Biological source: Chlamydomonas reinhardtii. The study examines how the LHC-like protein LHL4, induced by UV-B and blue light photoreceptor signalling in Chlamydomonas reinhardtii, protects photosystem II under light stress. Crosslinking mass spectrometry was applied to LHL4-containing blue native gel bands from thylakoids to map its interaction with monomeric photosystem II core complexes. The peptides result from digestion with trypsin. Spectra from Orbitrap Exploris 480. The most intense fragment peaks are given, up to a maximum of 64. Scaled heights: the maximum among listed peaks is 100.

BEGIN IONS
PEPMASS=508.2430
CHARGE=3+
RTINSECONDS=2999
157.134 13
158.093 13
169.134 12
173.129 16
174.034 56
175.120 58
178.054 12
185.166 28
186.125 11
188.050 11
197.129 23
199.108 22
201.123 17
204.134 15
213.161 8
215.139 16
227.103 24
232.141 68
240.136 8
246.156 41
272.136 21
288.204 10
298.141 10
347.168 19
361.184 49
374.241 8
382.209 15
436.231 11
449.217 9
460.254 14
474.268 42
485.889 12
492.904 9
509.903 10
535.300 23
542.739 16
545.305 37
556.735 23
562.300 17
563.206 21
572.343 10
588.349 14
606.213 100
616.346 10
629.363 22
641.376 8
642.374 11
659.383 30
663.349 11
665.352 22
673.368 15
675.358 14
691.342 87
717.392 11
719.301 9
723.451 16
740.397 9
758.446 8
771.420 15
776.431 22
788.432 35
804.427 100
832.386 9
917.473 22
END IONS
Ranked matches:
#1 DSYNGEVAAAALEGR (90%)
Modified residues: none
Calculated monoisotopic mass: 1521.7059 Da
Cleavages seen: 6 of 14
Protein: Cilia- and flagella-associated protein 46 (CFAP46, A8ICS9)
Protein positions: 1410-1424
Stretches of unproven order: D1-A9
Peak assignments: [(175.120, "y1"), (232.141, "y2"), (361.184, "y3"), (474.268, "y4"), (545.305, "y5"), (616.346, "y6"), (158.093, "y1-NH3")]